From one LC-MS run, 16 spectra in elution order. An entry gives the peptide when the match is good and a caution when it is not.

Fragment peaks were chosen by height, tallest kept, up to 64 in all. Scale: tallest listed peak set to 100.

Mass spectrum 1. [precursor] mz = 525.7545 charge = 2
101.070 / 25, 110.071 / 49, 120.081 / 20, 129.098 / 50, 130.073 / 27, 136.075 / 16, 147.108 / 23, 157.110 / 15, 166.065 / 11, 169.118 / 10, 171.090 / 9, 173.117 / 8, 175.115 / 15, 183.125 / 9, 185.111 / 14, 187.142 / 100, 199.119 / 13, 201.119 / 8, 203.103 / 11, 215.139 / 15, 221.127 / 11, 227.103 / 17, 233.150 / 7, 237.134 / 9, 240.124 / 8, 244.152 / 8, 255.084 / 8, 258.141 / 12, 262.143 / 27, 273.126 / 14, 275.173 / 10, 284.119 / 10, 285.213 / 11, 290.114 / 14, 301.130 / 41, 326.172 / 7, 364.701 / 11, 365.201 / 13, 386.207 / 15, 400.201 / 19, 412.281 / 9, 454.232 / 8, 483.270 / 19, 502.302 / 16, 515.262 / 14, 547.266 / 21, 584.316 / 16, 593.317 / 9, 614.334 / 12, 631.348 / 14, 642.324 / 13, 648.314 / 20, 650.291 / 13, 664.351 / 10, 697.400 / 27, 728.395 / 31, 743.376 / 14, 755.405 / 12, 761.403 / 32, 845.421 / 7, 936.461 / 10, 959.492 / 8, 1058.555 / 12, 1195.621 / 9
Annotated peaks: 221.127 [a2], 120.081 [imm(F)], 136.075 [imm(Y)]
Candidate: TFVM(ox)SYSAK via the M+1 peak 0.55; else none of these 0.45

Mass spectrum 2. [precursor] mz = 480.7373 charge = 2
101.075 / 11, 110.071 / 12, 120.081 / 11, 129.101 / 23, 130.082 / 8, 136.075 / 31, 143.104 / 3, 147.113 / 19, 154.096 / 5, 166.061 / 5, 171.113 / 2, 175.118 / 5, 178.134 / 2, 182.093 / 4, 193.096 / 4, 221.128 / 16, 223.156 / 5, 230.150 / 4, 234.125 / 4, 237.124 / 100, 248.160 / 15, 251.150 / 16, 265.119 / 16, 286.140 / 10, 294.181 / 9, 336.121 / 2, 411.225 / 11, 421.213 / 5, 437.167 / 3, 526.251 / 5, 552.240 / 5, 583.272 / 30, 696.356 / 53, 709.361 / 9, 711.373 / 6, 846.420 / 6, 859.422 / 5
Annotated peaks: 147.113 [y1 +K], 248.160 [y2 +T], 411.225 [y3 +Y], 526.251 [y4 +D], 583.272 [y5 +G], 696.356 [y6 +L], 859.422 [y7 +Y], 265.119 [b2 +TY], 129.101 [y1-H2O], 230.150 [y2-H2O], 237.124 [a2], 171.113 [int LG], 286.140 [int LGD], 336.121 [int GDY], 437.167 [int GDYT], 136.075 [imm(Y)]
Candidate: TYLGDYTK 0.99
Mass error: +0.0 ppm

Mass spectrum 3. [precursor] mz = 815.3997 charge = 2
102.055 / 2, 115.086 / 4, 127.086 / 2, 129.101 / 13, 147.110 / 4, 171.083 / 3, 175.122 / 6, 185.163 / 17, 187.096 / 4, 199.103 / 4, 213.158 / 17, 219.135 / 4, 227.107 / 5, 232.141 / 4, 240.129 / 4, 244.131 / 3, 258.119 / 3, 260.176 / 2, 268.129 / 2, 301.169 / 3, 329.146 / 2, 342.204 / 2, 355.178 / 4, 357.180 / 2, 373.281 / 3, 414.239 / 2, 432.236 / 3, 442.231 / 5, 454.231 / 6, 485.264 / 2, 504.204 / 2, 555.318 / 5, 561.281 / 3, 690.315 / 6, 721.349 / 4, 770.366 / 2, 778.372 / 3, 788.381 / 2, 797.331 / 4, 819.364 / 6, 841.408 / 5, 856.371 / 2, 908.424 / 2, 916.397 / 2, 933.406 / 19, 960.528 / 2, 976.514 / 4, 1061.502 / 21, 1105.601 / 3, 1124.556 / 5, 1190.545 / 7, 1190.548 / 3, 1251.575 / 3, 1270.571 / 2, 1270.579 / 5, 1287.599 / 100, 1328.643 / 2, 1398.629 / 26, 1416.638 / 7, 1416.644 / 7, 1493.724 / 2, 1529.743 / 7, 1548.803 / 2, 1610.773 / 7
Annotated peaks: 175.122 [y1 +R], 432.236 [y3 +WA], 561.281 [y4 +E], 690.315 [y5 +E], 819.364 [y6 +E], 933.406 [y7 +N], 1061.502 [y8 +K], 1190.545 [y9 +E], 1287.599 [y10 +P], 1416.638 [y11 +E], 1529.743 [y12 +L], 213.158 [b2 +VL], 342.204 [b3 +E], 1270.571 [y10-NH3], 1398.629 [y11-H2O], 185.163 [a2], 102.055 [imm(E)]
Candidate: VLEPEKNEEEWAR via the M+1 peak 0.99

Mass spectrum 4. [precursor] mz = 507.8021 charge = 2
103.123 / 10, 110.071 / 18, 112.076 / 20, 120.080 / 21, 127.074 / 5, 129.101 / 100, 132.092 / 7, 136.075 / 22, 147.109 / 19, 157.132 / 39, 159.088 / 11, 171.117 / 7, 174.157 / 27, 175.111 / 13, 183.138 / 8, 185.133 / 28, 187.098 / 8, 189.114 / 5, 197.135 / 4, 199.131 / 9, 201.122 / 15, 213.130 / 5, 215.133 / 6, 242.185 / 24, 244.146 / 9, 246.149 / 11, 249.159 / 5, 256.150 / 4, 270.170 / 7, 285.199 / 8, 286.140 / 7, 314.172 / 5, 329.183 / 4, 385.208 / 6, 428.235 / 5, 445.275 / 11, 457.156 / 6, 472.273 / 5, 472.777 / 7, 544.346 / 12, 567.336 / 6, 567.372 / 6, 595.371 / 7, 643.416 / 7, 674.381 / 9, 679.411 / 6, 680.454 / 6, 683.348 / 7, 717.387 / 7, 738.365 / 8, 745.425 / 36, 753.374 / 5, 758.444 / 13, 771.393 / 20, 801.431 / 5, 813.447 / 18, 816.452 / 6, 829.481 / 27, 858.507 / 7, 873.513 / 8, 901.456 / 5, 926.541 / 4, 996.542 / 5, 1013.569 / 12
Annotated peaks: 445.275 [y4], 544.346 [y5 +V], 643.416 [y6 +V], 758.444 [y7 +D], 829.481 [y8 +A], 129.101 [y1-H2O], 201.122 [y2-NH3], 329.183 [y3-NH3], 157.132 [a2]
Candidate: ALADVVVQAK via the M+1 peak 0.95

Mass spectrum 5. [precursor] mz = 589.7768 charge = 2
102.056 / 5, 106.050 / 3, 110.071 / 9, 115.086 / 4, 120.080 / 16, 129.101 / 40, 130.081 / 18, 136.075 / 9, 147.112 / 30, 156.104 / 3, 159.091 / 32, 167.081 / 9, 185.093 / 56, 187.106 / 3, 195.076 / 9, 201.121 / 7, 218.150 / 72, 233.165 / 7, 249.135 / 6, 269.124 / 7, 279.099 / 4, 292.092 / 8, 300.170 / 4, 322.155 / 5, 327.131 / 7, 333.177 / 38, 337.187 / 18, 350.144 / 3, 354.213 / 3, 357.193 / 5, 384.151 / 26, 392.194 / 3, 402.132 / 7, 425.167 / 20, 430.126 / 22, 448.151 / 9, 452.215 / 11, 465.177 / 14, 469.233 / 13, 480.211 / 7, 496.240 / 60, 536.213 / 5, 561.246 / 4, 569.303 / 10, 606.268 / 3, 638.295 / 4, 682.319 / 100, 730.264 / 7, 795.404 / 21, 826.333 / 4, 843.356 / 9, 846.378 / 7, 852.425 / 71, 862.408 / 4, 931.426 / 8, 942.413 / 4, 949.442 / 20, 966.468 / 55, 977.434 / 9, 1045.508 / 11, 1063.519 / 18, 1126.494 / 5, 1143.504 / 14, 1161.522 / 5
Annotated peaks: 147.112 [y1 +K], 218.150 [y2 +A], 333.177 [y3 +D], 496.240 [y4 +Y], 682.319 [y5 +W], 795.404 [y6 +L], 852.425 [y7 +G], 966.468 [y8 +N], 1063.519 [y9 +P], 327.131 [b3 +DPN], 384.151 [b4 +G], 846.378 [b7 +LWY], 129.101 [y1-H2O], 201.121 [y2-NH3], 949.442 [y8-NH3], 1045.508 [y9-H2O], 195.076 [b2-H2O], 480.211 [b5-NH3], 185.093 [a2], 269.124 [int PNG], 279.099 [int YD], 300.170 [int LW], 357.193 [int GLW], 465.177 [int WYD], 536.213 [int WYDA], 136.075 [imm(Y)], 159.091 [imm(W)]
Candidate: DPNGLWYDAK 0.99
Mass error: -1.1 ppm

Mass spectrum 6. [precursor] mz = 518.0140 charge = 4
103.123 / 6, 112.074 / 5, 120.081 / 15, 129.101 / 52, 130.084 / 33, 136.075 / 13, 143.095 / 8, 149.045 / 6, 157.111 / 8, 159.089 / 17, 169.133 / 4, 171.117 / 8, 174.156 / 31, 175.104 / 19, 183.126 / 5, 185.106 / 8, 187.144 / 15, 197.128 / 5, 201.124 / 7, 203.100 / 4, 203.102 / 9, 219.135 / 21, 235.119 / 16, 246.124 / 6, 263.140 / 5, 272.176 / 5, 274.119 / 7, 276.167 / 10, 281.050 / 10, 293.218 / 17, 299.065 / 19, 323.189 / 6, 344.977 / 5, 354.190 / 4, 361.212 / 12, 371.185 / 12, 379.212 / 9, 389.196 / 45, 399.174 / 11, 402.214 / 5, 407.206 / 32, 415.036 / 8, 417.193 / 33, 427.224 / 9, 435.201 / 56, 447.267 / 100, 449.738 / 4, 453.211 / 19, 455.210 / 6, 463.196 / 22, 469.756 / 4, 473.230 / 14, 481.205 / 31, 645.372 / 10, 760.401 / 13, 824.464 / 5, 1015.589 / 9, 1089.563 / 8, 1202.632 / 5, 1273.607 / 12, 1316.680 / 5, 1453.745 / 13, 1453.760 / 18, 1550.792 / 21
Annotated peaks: 645.372 [y5], 323.189 [y5 2+], 1089.563 [y9], 1202.632 [y10 +I], 1316.680 [y11 +N], 1453.745 [y12 +H], 1550.792 [y13 +P], 203.102 [b2 +TT], 129.101 [y1-H2O], 130.084 [y1-NH3], 120.081 [imm(F)]
Candidate: TTISDPHNIDETVHFTLK via the M+1 peak 0.90

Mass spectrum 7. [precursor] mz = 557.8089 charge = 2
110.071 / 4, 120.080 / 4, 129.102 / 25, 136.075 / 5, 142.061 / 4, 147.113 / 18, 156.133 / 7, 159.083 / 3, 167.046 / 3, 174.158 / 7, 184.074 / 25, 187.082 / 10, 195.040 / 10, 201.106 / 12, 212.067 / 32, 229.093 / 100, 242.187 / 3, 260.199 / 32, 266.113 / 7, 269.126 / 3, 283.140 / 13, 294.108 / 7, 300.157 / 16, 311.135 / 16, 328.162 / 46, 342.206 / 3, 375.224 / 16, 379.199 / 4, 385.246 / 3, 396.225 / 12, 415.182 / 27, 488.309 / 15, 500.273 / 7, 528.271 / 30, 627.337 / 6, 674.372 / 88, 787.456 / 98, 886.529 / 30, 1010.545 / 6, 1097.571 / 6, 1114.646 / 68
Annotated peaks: 147.113 [y1 +K], 260.199 [y2 +I], 375.224 [y3 +D], 488.309 [y4 +I], 674.372 [y6 +GE], 787.456 [y7 +I], 886.529 [y8 +V], 229.093 [b2 +NN], 328.162 [b3 +V], 129.102 [y1-H2O], 242.187 [y2-H2O], 212.067 [b2-NH3], 311.135 [b3-NH3], 300.157 [int IGE], 415.182 [int GEID]
Candidate: NNVIGEIDIK 0.99
Mass error: +0.2 ppm

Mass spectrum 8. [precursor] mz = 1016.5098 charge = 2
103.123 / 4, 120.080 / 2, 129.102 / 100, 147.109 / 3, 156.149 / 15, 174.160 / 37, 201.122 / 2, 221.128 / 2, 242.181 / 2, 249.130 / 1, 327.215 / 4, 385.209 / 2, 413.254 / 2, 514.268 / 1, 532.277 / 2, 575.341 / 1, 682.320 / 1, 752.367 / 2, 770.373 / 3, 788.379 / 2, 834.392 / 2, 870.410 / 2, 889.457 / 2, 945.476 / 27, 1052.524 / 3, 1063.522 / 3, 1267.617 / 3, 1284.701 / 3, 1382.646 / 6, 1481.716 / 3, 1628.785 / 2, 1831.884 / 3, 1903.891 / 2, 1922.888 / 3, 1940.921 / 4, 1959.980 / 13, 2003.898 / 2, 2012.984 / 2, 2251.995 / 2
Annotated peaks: 575.341 [y5], 889.457 [y8 +QDA], 1052.524 [y9 +Y], 1267.617 [y11 +SQ], 1382.646 [y12 +D], 1481.716 [y13 +V], 1628.785 [y14 +F], 201.122 [b2 +VT], 129.102 [y1-H2O], 385.209 [b4-H2O], 532.277 [b5-H2O], 120.080 [imm(F)]
Candidate: VTTTFVDSQYQDAELSVK via the M+1 peak 0.90

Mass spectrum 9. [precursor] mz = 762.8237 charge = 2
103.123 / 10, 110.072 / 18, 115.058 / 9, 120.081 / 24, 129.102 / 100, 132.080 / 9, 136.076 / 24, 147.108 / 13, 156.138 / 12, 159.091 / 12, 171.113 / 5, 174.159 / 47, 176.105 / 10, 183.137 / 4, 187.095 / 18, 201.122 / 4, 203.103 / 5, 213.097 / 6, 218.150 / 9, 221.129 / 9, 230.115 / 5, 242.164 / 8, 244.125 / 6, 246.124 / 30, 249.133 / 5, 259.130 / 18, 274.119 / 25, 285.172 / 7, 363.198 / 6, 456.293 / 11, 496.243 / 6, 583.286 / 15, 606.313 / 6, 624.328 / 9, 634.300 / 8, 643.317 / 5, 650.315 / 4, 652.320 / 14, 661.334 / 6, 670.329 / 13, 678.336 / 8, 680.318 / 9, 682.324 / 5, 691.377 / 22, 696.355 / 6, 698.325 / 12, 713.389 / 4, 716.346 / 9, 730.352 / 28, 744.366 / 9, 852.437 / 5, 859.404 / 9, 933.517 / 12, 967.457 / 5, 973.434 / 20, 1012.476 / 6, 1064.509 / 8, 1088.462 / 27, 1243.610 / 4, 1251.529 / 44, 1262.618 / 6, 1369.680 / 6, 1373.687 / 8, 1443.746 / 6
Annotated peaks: 363.198 [y3 +STR], 583.286 [y5 +GY], 730.352 [y6 +F], 859.404 [y7 +E], 973.434 [y8 +N], 1088.462 [y9 +D], 1251.529 [y10 +Y], 274.119 [b2 +SW], 246.124 [a2], 120.081 [imm(F)], 136.076 [imm(Y)], 159.091 [imm(W)]
Candidate: SWYDNEFGYSTR 0.99
Mass error: +0.7 ppm

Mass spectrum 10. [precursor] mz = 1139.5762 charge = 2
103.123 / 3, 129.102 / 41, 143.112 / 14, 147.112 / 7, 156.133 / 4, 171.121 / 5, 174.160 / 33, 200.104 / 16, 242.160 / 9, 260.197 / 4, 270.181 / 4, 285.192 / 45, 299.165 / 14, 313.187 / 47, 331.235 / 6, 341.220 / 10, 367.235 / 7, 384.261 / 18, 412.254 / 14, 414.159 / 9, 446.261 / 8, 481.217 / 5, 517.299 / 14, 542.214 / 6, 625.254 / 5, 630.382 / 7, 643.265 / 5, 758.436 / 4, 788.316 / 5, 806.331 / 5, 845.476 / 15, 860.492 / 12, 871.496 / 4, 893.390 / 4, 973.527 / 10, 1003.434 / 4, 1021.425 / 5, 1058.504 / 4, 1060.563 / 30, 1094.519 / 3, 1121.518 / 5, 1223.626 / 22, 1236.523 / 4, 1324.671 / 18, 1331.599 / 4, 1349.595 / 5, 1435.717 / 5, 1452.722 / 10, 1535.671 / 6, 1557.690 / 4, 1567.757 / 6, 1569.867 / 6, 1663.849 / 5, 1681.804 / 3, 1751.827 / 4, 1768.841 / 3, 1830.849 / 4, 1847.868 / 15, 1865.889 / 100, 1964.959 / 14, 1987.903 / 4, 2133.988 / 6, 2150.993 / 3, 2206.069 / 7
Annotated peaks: 147.112 [y1 +K], 260.197 [y2 +L], 331.235 [y3 +A], 446.261 [y4 +D], 517.299 [y5 +A], 630.382 [y6 +I], 758.436 [y7 +Q], 845.476 [y8 +S], 973.527 [y9 +Q], 1060.563 [y10 +S], 1223.626 [y11 +Y], 1324.671 [y12 +T], 1452.722 [y13 +Q], 1567.757 [y14 +D], 1681.804 [y15 +N], 1768.841 [y16 +S], 1865.889 [y17 +P], 1964.959 [y18 +V], 2206.069 [y21 +AGI], 200.104 [b3 +AAG], 313.187 [b4 +I], 412.254 [b5 +V], 129.102 [y1-H2O], 1435.717 [y13-NH3], 1751.827 [y16-NH3], 1847.868 [y17-H2O], 285.192 [a4], 384.261 [a5], 270.181 [int GIV], 341.220 [int AGIV], 367.235 [int GIVP], 414.159 [int PSND], 643.265 [int PSNDQT]
Candidate: AAGIVPSNDQTYSQSQIADALK via the M+1 peak 0.99

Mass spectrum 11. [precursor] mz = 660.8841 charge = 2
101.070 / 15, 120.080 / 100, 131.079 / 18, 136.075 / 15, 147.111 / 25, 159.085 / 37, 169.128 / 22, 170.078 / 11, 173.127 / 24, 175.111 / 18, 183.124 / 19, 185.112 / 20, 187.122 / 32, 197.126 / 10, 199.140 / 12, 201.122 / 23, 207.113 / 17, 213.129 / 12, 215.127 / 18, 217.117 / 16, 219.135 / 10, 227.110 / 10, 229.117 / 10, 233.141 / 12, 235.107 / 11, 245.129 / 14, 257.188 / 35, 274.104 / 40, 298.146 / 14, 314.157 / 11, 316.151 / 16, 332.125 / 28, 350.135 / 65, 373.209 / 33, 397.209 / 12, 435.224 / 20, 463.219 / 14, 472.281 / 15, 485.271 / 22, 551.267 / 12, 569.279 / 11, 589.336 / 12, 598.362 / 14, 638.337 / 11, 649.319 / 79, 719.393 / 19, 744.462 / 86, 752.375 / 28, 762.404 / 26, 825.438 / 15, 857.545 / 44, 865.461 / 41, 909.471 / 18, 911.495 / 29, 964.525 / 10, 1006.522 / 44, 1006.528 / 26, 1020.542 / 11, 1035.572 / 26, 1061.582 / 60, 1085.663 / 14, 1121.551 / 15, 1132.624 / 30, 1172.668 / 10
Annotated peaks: 147.111 [y1 +K], 744.462 [y7], 857.545 [y8 +I], 1085.663 [y10 +DL], 235.107 [b2 +FS], 350.135 [b3 +D], 463.219 [b4 +L], 332.125 [b3-H2O], 207.113 [a2], 435.224 [a4], 316.151 [int SDL], 101.070 [imm(Q)], 120.080 [imm(F)]
Candidate: FSDLIGSQVLIK via the M+1 peak 0.99

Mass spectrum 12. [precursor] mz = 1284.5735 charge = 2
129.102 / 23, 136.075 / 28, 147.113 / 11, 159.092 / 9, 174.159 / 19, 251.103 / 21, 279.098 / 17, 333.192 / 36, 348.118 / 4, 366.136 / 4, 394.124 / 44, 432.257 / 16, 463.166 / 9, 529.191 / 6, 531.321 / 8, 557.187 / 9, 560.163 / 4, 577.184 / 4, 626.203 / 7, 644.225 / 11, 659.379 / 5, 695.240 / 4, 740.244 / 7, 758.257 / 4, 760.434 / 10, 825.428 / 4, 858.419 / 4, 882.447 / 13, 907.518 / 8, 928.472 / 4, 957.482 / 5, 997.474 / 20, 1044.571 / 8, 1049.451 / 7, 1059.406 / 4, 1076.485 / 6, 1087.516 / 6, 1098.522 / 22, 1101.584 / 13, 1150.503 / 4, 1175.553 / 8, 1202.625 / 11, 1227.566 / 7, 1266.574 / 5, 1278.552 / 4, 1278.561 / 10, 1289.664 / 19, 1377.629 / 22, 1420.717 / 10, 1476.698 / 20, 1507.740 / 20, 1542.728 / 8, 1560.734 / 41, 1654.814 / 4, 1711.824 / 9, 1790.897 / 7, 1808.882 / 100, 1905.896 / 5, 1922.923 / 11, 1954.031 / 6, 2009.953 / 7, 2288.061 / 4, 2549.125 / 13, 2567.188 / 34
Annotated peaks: 147.113 [y1 +K], 333.192 [y2 +W], 432.257 [y3 +V], 659.379 [y5 +QV], 760.434 [y6 +T], 1044.571 [y8 +HF], 1101.584 [y9 +G], 1202.625 [y10 +T], 1289.664 [y11 +S], 1420.717 [y12 +M], 1507.740 [y13 +S], 1654.814 [y14 +F], 1711.824 [y15 +G], 1808.882 [y16 +P], 1922.923 [y17 +N], 2009.953 [y18 +S], 2288.061 [y20 +DY], 279.098 [b2 +DY], 394.124 [b3 +D], 557.187 [b4 +Y], 644.225 [b5 +S], 758.257 [b6 +N], 1059.406 [b9 +PGF], 129.102 [y1-H2O], 1905.896 [y17-NH3], 626.203 [b5-H2O], 740.244 [b6-H2O], 251.103 [a2], 529.191 [a4], 136.075 [imm(Y)], 159.092 [imm(W)]
Candidate: DYDYSNPGFSMSTGHFTQVVWK via the M+2 peak 0.99

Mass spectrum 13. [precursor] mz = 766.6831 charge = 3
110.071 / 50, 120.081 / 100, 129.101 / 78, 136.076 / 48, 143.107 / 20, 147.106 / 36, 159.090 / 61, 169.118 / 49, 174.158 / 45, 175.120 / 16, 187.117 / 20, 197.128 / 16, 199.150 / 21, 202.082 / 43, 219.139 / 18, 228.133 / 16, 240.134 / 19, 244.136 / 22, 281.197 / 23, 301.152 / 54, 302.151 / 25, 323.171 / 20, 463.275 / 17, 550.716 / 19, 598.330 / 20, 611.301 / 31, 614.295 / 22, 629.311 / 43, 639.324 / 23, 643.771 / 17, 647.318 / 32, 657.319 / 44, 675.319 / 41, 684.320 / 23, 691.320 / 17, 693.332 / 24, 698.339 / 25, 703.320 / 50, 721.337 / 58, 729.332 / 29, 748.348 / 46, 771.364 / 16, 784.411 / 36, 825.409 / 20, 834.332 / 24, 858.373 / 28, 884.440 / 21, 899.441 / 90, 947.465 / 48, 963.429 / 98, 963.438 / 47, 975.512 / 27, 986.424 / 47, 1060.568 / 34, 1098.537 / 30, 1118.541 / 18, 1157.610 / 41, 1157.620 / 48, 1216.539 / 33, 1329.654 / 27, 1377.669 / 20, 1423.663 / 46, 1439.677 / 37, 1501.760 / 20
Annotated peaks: 175.120 [y1 +R], 963.438 [y8], 614.295 [b5], 729.332 [b6 +D], 858.373 [b7 +E], 986.424 [b8 +Q], 703.320 [y6-CH4SO], 899.441 [y8-CH4SO], 1216.539 [b10-H2O], 110.071 [imm(H)], 120.081 [imm(F)]
Candidate: DTFHLDEQFTVPVDM(ox)MQAR via the M+2 peak 0.40; else DTFHLDEQFTVPVDMM(ox)QAR via the M+2 peak 0.35; else none of these 0.25
The site of the modification is ambiguous.

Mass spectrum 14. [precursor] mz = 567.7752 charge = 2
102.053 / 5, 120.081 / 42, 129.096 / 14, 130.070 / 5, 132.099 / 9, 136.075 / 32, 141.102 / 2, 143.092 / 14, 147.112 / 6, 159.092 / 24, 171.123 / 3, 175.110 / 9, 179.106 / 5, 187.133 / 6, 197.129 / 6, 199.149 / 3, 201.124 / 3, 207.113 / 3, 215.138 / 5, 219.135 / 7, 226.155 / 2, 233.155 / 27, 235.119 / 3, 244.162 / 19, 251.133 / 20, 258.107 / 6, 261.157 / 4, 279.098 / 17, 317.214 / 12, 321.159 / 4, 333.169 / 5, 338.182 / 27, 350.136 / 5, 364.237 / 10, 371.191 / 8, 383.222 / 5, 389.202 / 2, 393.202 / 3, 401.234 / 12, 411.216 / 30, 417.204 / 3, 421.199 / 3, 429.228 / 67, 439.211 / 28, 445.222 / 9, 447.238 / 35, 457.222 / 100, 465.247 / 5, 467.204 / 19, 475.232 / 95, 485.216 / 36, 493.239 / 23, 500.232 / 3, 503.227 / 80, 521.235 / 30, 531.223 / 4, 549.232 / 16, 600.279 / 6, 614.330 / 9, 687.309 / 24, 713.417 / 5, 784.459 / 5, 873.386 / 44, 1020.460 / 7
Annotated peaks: 338.182 [y2 +YR], 600.279 [y4 +FD], 687.309 [y5 +S], 873.386 [y6 +W], 1020.460 [y7 +F], 261.157 [b2 +LF], 447.238 [b3 +W], 321.159 [y2-NH3], 429.228 [b3-H2O], 350.136 [int SFD], 120.081 [imm(F)], 136.075 [imm(Y)], 159.092 [imm(W)]
Candidate: LFWSFDYR via the M+1 peak 0.98

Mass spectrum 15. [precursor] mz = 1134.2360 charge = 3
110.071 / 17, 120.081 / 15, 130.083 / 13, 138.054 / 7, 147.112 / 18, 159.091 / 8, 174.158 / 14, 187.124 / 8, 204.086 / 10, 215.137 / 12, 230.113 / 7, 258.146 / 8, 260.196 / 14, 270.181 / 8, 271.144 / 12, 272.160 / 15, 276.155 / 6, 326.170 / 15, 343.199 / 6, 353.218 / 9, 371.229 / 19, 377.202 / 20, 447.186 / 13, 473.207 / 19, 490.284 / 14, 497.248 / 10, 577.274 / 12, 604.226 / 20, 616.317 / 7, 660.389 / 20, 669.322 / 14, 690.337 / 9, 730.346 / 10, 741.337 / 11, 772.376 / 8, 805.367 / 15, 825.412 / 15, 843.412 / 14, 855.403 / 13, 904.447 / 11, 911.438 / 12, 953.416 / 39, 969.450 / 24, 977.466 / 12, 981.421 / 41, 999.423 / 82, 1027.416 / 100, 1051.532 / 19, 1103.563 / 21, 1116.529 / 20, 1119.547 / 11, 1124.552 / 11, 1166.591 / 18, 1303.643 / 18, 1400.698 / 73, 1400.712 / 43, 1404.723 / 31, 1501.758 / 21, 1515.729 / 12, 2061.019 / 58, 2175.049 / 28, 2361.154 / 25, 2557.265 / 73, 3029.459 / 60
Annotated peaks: 147.112 [y1 +K], 276.155 [y2 +E], 377.202 [y3 +T], 490.284 [y4 +I], 660.389 [y6 +GI], 1166.591 [y10], 1303.643 [y11 +H], 1400.712 [y12 +P], 1501.758 [y13 +T], 2061.019 [y18], 2175.049 [y19 +N], 2361.154 [y20 +W], 2557.265 [y22 +PV], 3029.459 [y26], 270.181 [b3 +VGI], 371.229 [b4 +T], 843.412 [b8], 258.146 [y2-H2O], 353.218 [b4-H2O], 825.412 [b8-H2O], 272.160 [int GIT], 326.170 [int PLD], 447.186 [int PSFD], 473.207 [int PLDM(ox)], 497.248 [int PVWN], 669.322 [int PLDM(ox)PV], 110.071 [imm(H)], 120.081 [imm(F)], 159.091 [imm(W)]
Candidate: VGITPLDM(ox)PVWNPSFDITPHDYIDGIITEK via the M+1 peak 0.75; else VGITP(ox)LDMPVWNPSFDITPHDYIDGIITEK via the M+1 peak 0.25
The site of the modification is ambiguous.

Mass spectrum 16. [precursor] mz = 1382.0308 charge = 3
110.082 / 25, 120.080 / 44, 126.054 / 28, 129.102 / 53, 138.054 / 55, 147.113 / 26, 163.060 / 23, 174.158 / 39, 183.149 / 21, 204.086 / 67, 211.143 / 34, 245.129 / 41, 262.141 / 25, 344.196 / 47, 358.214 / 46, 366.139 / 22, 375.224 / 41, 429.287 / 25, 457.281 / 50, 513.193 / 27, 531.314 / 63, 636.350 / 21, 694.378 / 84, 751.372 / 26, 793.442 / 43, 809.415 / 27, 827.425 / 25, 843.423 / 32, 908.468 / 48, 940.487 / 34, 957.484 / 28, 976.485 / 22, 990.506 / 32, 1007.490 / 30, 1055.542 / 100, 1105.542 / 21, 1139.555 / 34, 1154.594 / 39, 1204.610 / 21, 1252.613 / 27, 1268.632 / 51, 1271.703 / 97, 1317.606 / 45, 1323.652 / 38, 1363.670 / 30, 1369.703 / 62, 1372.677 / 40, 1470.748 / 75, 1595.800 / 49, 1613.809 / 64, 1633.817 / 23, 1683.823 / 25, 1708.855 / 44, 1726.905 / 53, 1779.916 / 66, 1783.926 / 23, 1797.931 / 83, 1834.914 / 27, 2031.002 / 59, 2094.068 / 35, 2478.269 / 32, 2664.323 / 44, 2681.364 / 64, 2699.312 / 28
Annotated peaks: 147.113 [y1 +K], 262.141 [y2 +D], 375.224 [y3 +I], 531.314 [y5 +GV], 694.378 [y6 +Y], 793.442 [y7 +V], 908.468 [y8 +D], 1055.542 [y9 +F], 1154.594 [y10 +V], 1268.632 [y11 +N], 1369.703 [y12 +T], 1470.748 [y13 +T], 1633.817 [y14 +Y], 1834.914 [y16 +SN], 2031.002 [y18 +PV], 211.143 [b2 +IP], 358.214 [b3 +F], 457.281 [b4 +V], 129.102 [y1-H2O], 1007.490 [y18-NH3 2+], 183.149 [a2], 429.287 [a4], 344.196 [int PFV], 120.080 [imm(F)]
Candidate: IPFVKENLFFN(deam)HQLAVTNPVSNYTTNVFDVYGVIDK 0.25; else IPFVKENLFFNHQLAVTN(deam)PVSNYTTNVFDVYGVIDK 0.20; else IPFVKEN(deam)LFFNHQLAVTNPVSNYTTNVFDVYGVIDK 0.20; else IPFVKENLFFNHQLAVTNPVSNYTTNVFDVYGVIDK via the M+1 peak 0.10; else none of these 0.25
The extra dalton could be deamidation or an isotope peak.

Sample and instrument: The protease used was trypsin.